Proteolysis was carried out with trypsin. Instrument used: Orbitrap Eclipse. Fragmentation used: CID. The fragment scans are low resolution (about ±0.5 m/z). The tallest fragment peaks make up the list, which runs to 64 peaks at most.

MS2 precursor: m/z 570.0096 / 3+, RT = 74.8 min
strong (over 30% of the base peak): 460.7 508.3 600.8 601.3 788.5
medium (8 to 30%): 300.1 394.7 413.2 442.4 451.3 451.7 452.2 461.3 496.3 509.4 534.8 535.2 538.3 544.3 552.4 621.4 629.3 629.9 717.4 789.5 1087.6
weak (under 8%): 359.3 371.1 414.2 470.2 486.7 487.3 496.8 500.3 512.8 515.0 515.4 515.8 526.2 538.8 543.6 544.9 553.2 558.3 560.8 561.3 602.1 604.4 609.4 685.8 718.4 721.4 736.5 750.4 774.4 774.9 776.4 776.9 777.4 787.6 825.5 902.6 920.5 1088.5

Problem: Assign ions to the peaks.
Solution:
m/z 451.3: y1
m/z 508.3: y2
m/z 621.4: y3
m/z 736.5: y4
m/z 920.5: y6
m/z 460.7: y6++
m/z 496.3: y7++
m/z 717.4: b4
m/z 788.5: b5
m/z 394.7: b5++
m/z 1087.6: b8
m/z 600.8: b9++
m/z 629.3: b10++
m/z 451.7: y6-H2O++
m/z 535.2: b8-H2O++
m/z 509.4: y2 isotope
m/z 789.5: b5 isotope
m/z 1088.5: b8 isotope

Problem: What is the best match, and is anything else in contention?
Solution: (+304.21)-DLALAPSDLGK(+304.21)
Confidence in the match: 99%

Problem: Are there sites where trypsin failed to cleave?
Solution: None present.

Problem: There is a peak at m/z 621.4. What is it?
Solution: m/z 621.4 is labelled y3, which refers to the last 3 residues (LGK), charge 1+.